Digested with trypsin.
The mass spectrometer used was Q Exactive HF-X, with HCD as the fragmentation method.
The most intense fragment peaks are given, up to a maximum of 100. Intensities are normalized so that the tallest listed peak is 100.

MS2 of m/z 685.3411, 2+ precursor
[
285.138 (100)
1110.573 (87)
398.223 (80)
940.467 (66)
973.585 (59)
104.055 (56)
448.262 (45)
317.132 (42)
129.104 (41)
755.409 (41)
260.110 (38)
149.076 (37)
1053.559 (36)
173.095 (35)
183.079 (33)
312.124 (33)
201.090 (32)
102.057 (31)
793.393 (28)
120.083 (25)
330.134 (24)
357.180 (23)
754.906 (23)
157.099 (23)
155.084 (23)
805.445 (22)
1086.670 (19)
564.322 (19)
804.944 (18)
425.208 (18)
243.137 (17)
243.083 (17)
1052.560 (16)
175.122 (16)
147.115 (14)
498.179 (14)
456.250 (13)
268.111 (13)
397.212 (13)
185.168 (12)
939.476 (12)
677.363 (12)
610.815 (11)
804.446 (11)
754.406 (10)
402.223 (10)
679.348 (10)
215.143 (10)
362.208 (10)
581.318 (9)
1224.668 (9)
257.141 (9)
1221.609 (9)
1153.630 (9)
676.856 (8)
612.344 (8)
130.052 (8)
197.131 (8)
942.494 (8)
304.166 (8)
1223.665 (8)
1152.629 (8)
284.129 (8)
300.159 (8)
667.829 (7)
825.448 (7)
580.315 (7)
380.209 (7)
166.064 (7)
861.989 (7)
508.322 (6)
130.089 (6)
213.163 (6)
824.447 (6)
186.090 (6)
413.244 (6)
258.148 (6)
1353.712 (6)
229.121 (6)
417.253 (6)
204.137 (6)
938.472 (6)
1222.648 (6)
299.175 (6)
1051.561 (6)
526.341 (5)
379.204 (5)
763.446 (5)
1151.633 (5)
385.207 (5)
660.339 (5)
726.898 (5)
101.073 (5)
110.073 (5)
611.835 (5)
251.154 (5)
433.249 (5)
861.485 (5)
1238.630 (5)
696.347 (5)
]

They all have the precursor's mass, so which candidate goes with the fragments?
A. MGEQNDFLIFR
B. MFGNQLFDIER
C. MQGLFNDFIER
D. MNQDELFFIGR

C

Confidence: 99%
Marked peaks: 101.073 Q immonium | 102.057 E immonium | 104.055 M immonium | 120.083 F immonium | 175.122 y1+ | 243.083 b2-NH3+ | 260.110 b2+ | 299.175 QGL internal | 304.166 y2+ | 317.132 b3+ | 417.253 y3+ | 564.322 y4+ | 610.815 y10-H2O++ | 679.348 y5+ | 793.393 y6+ | 940.467 y7+ | 1053.559 y8+ | 1110.573 y9+ | 1221.609 y10-NH3+ | 1238.630 y10+
Apparently also in the isolation window: FHLPITTLPFGK, 2+, precursor 685.91. Ions: 147.115 y1+ | 204.137 y2+ | 285.138 b2+ | 398.223 b3+ | 448.262 y4+ | 763.446 y7+ | 973.585 y9+ | 1086.670 y10+